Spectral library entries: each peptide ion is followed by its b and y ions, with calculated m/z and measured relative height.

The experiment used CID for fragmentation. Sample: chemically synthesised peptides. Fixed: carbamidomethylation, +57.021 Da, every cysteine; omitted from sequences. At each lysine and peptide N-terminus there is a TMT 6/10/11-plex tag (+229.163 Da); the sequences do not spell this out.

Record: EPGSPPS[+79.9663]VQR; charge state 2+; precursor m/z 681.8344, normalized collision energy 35
303.18 | 100 y2
359.21 | 1000 b1
402.25 | 280 y3
425.69 | 20 y7++
454.21 | 70 y8++
456.27 | 40 b2
502.73 | 30 y9++
513.29 | 100 b3
569.24 | 150 y4
600.32 | 570 b4
666.30 | 310 y5
697.37 | 90 b5
763.35 | 340 y6
850.38 | 60 y7
907.40 | 330 y8
961.42 | 20 b7
1004.46 | 560 y9
1060.49 | 20 b8
1188.55 | 90 b9

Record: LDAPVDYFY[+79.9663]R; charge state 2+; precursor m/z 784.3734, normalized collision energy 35
343.25 | 100 b1
418.15 | 30 y2
458.28 | 760 b2
529.32 | 230 b3
565.22 | 40 y3
613.25 | 20 y9++
626.37 | 40 b4
725.44 | 120 b5
728.28 | 1000 y4
840.47 | 910 b6
843.31 | 110 y5
942.38 | 60 y6
1003.53 | 120 b7
1039.43 | 270 y7
1110.47 | 560 y8
1150.60 | 80 b8
1225.49 | 110 y9
1393.63 | 60 b9

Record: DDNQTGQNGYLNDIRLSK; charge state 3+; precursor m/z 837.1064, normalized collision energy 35
345.20 | 120 b1
366.75 | 20 y4++
376.28 | 120 y1
423.29 | 1000 y5++
460.22 | 380 b2
463.31 | 160 y2
480.81 | 30 y6++
537.83 | 30 y7++
574.27 | 100 b3
576.39 | 230 y3
594.37 | 60 y8++
675.90 | 60 y9++
702.33 | 150 b4
704.41 | 150 y10++
732.49 | 40 y4
761.43 | 150 y11++
803.37 | 120 b5
825.46 | 190 y12++
845.58 | 200 y5
853.97 | 170 y13++
860.39 | 50 b6
904.50 | 180 y14++
960.60 | 80 y6
967.46 | 80 b15++
968.53 | 90 y15++
988.45 | 120 b7
1024.01 | 20 b16++
1025.55 | 750 y16++
1067.52 | 70 b17++
1074.65 | 130 y7
1083.06 | 270 y17++
1102.50 | 70 b8
1159.52 | 130 b9
1187.73 | 40 y8
1322.58 | 50 b10
1407.82 | 20 y10
1435.67 | 30 b11
1521.86 | 20 y11
1549.71 | 20 b12
1649.92 | 20 y12
1664.73 | 290 b13